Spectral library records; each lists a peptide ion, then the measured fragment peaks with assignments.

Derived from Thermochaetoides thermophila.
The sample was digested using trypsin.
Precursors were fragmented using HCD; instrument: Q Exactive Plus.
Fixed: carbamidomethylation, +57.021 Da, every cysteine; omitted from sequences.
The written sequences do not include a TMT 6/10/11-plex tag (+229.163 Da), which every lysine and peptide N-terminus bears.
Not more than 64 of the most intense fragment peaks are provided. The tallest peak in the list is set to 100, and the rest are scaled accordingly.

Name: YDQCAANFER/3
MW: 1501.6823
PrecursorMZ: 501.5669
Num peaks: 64
110.071 10
116.016 7
120.080 4 Imm-F
133.043 17 Imm-C(cam)
158.092 4 y1-NH3
175.118 21 y1
181.060 3
186.087 3 int AN
226.082 6
230.170 18 cleaved tag
234.123 3
248.180 14
269.124 3
287.133 3 y2-NH3
304.160 5 y2
309.657 7
315.258 4
318.662 5 y5++
327.175 5
330.703 2
335.654 8
343.253 7
344.167 2
344.659 5
345.223 4
353.173 13
365.237 6 a1
376.274 8
393.232 15 b1
398.678 4
434.202 4 y3-NH3
451.229 13 y3
480.312 3
508.259 52 b2
519.313 3
523.343 6
525.285 26
538.284 2
548.245 9 y4-NH3
565.271 32 y4
576.241 3
583.968 2
608.323 7 a3
618.304 3 b3-H2O
619.282 7
636.312 100 b3
647.275 3
653.342 3
658.360 4
660.402 13
688.311 4
690.319 4 y6-NH3
705.339 31
707.346 36 y6
768.353 6 a4
773.489 3
779.321 4 b4-NH3
796.349 14 b4
828.465 3
845.451 3
845.533 5
847.535 11
850.354 4 b5-NH3
867.380 14 b5
Match confidence: near certain

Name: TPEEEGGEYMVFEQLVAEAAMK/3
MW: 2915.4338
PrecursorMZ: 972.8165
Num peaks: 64
104.052 9 Imm-M
120.080 23 Imm-F
136.075 46 Imm-Y
173.462 13
173.472 14
214.154 4 int QL-CO
219.149 6 int VF-CO
230.170 21 cleaved tag
240.097 8 int EQ-H2O
242.149 8 int QL
247.143 10 int VF
249.123 10 int FE-CO
258.107 11 int EQ
277.117 32 int FE
294.143 5
331.216 9 b1
371.190 6 int EQL
376.185 5 int VFE
376.274 65 y1
405.175 27 int FEQ
435.254 4
465.223 9
504.245 6 int VFEQ
507.315 72 y2
518.260 6 int FEQL
529.744 26
557.310 6 b3
578.352 76 y3
580.351 5
611.276 59
649.389 63 y4
676.796 31
686.356 10 b4
726.329 28
760.421 7 y5-H2O
773.350 6
773.855 7
778.432 62 y5
799.867 6
815.396 17 b5
849.468 100 y6
872.420 11 b6
887.509 5
916.448 4
929.441 13 b7
930.529 4 y7-H2O
948.536 61 y7
984.956 15
985.455 26
986.579 6
1040.471 6 b8-H2O
1058.482 93 b8
1061.616 18 y8
1133.649 4
1189.680 6 y9
1193.550 5 a9
1221.545 68 b9
1318.723 6 y10
1352.585 70 b10
1451.651 64 b11
1546.696 6
1598.717 11 b12
1728.769 6
1931.671 6
Match confidence: near certain

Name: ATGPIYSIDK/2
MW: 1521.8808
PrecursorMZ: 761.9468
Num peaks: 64
110.071 15
120.080 8
136.075 15 Imm-Y
173.149 5
173.464 33
173.473 10
175.118 10
176.159 5
186.152 5
230.169 99 cleaved tag
247.177 4
248.180 100
273.211 11 a1
301.206 28 b1
329.237 11
374.258 4 a2
376.274 76 y1
402.254 18 b2
433.295 14
439.709 7
447.311 6
459.276 19 b3
473.234 7
489.359 9
491.303 12 y2
500.301 4
534.343 10
604.385 8 y3
641.418 7 a5
661.468 4
669.412 16 b5
686.318 6
691.420 19 y4
693.336 4
707.913 11
720.901 5
728.446 8
728.951 12
729.456 47
739.930 9
740.449 15
752.444 5
752.947 17 precursor-H2O++
771.428 4
804.480 5 a6
832.478 15 b6
854.482 26 y5
876.409 4
906.406 9
919.507 11 b7
1032.592 4 b8
1064.622 16 y7
1069.471 8
1121.636 18 y8
1147.619 38 b9
1165.635 7
1222.687 22 y9
1275.618 10
1293.730 13
1348.745 4
1350.739 6
1364.764 11
1365.760 46
1368.774 45
Match confidence: near certain

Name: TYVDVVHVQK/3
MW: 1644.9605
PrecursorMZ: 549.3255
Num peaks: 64
110.071 70 Imm-H
120.080 3
143.118 14
166.061 2
173.470 4
175.119 7
209.139 12 int VH-CO
214.155 4
230.170 23 cleaved tag
237.134 14 int VH
248.180 8
323.233 7
331.218 5 b1
336.202 5 int VVH
370.733 38 y4++
376.275 29 y1
420.267 4 y5++
424.262 4
469.802 4 y6++
486.324 5 y2-H2O
487.306 15 y2-NH3
494.281 9 b2
503.330 4
504.333 90 y2
508.292 3
521.239 2
522.289 25 b7++
542.620 2
543.658 3
571.823 4 b8++
586.381 3 y3-NH3
593.348 8 b3
602.400 3
603.402 82 y3
635.852 3 b9++
636.345 2
642.335 2
670.387 3
678.836 3
707.371 4
708.375 100 b4
734.876 3
736.360 2
740.461 32 y4
741.422 5
743.872 9
744.370 9
744.865 10
744.933 3
745.369 14
745.934 4
746.430 6
779.451 5 a5
797.354 2
806.442 4
807.444 75 b5
839.530 5 y5
840.488 5
878.519 6 a6
905.511 4
906.512 85 b6
968.555 4
999.412 4
1043.573 3 b7
Match confidence: near certain

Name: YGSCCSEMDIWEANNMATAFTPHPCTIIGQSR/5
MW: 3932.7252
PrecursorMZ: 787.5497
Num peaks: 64
104.053 12 Imm-M
110.071 8 Imm-H
116.016 8
120.080 12 Imm-F
133.043 15 Imm-C(cam)
159.091 33 Imm-W
166.061 6
173.468 20
199.071 9 int SE-H2O
201.123 6
207.124 7 int PH-CO
217.081 9 int SE
230.170 12 cleaved tag
235.118 21 int PH
247.074 7 int MD
248.180 9
294.651 6
316.129 12 int WE
338.167 6
340.156 8
376.275 11
418.183 6
427.188 7
447.229 9 y4
450.255 9 b2
516.269 8 y9++
519.276 7 b3-H2O
537.286 21 b3
554.311 8
560.313 8 y5
584.797 7 y10++
606.311 7
628.421 11
633.323 20 y11++
669.319 7 a4
683.851 7 y12++
697.316 29 b4
757.381 12 y13++
766.337 11
774.442 8 y7
792.899 12 y14++
809.827 5
829.350 8 a5
843.423 30 y15++
857.346 27 b5
869.938 8 y16-H2O++
870.439 10 y16-H2O++ isotope
878.942 28 y16++
926.368 10 b6-H2O
934.474 6 y8
944.376 12 b6
944.468 6 y17++
957.508 6
1031.528 100 y9
1037.466 6
1045.430 6 a7
1073.420 30 b7
1094.515 6
1150.557 6
1168.588 10 y10
1265.639 50 y11
1319.488 31 b9
1366.690 8 y12
1432.567 12 b10
Match confidence: near certain

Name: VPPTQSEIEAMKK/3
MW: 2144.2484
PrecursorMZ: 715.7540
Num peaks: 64
101.001 2
110.071 2
133.042 3
136.075 2
173.149 3
173.466 17
175.119 4
176.159 3
213.086 3
230.169 40 cleaved tag
248.180 7
273.212 6
301.206 14
301.242 21 a1
329.237 36 b1
376.274 11 y1
446.243 12
468.306 4 y4++
521.290 10
532.829 4 y5++
565.277 4
573.994 3 y11+++
574.375 3
584.322 7
589.373 4 y6++
606.345 36 y12+++
618.738 3
620.359 7
640.294 3 int PPTQSE
673.397 3
673.898 3
689.381 2 int EAMK
697.408 4 y8++
699.367 3
710.082 3 precursor-NH3+++
761.437 5 y9++
804.402 6
811.959 4 y10++
830.452 5
831.452 7
831.956 10
846.436 10
860.488 14 y11++
864.572 3 y3
891.421 2
895.414 6
900.014 4 y12-H2O++
908.513 7
909.014 100 y12++
935.607 4 y4
958.542 3
961.461 3
985.554 10
994.565 8
995.067 11
1003.408 3
1064.649 5 y5
1129.551 22
1177.739 3 y6
1200.588 3
1271.623 7
1272.625 17
1276.675 3
1661.903 3
Match confidence: near certain